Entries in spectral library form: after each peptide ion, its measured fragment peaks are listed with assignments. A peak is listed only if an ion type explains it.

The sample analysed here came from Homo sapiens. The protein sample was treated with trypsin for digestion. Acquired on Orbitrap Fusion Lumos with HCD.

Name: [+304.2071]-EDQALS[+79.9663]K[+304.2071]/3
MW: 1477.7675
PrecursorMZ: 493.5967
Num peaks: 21
244.092 5 int(DQ)
260.674 12 y(2)-H3PO4(2+)
305.214 15 intact tag
317.216 18 y(3)-H3PO4(2+)
352.735 6 y(4)-H3PO4(2+)
366.204 5 y(3)(2+)
434.257 27 b(1)
451.320 29 y(1)
520.341 76 y(2)-H3PO4
531.273 4 b(2)-H2O
549.284 65 b(2)
600.307 4 y(2)-H2O
618.318 32 y(2)
633.425 47 y(3)-H3PO4
649.347 13 a(3)
660.315 5 b(3)-NH3
677.342 100 b(3)
704.462 13 y(4)-H3PO4
720.384 18 a(4)
731.352 10 b(4)-NH3
748.378 85 b(4)
Confidence in the match: 99%